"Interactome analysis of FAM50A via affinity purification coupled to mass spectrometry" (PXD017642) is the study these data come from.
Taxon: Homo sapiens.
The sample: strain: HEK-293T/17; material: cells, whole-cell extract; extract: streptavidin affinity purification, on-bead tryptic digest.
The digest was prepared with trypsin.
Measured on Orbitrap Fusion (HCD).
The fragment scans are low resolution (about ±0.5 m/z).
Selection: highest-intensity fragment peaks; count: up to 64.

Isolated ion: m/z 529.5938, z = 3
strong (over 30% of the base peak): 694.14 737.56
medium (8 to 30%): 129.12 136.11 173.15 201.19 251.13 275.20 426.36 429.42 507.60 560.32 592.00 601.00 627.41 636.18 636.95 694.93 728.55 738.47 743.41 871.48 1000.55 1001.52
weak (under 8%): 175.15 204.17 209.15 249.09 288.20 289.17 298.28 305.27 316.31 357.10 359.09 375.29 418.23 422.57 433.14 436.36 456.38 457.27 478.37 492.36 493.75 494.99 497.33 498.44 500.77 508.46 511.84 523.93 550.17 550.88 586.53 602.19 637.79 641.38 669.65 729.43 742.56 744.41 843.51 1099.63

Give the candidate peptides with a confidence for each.
LSDATVEKDESHAGK (confidence 99%)

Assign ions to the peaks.
y(2) +GK 204.17
y(3) +A 275.20
y(7) 743.41
y(8) +K 871.48
y(8)++ 436.36
y(9) +E 1000.55
y(9)++ 500.77
y(10) +V 1099.63
y(11)++ +T 601.00
y(12)++ +A 636.18
y(13)++ +D 694.14
y(14)++ +S 737.56
b(2) +LS 201.19
b(3) +D 316.31
y(1)-H2O 129.12
y(11)-H2O++ 592.00
y(12)-H2O++ 627.41
y(14)-H2O++ 728.55
b(3)-H2O 298.28
a(2) 173.15
a(3) 288.20
y(9) isotope 1001.52

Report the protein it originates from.
Protein FAM50A (FAM50A, Q14320), residues 291 to 305.